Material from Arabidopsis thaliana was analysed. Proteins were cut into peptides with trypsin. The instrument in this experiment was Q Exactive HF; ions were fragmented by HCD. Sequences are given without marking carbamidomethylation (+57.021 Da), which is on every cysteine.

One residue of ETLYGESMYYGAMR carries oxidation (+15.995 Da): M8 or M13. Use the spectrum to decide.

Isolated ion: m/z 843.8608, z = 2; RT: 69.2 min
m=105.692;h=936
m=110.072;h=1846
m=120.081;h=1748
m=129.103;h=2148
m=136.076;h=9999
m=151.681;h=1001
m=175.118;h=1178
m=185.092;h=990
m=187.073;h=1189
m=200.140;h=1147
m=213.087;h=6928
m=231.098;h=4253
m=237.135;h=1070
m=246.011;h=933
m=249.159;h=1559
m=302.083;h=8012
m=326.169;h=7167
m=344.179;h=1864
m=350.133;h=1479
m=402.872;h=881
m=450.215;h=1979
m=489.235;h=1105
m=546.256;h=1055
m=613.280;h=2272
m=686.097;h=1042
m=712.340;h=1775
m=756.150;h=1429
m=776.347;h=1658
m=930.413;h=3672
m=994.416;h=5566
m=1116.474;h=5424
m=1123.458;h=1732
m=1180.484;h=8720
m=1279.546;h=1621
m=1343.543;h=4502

M13 accounts for y4 at 450.215, y5 at 613.280 and y6 at 776.347, which M8 cannot do. Assigned site M13: ETLYGESMYYGAM(+15.99)R.

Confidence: near certain, 99%
Labelled peaks: 136.076 imm. Y | 175.118 y1 | 187.073 int. GE | 213.087 b2-H2O | 231.098 b2 | 326.169 b3-H2O | 344.179 b3 | 350.133 int. YGE | 450.215 y4 | 489.235 b4-H2O | 546.256 b5-H2O | 613.280 y5 | 712.340 y6-CH4SO | 776.347 y6 | 930.413 y8-CH4SO | 994.416 y8 | 1116.474 y10-CH4SO | 1123.458 y9 | 1180.484 y10 | 1279.546 y11-CH4SO | 1343.543 y11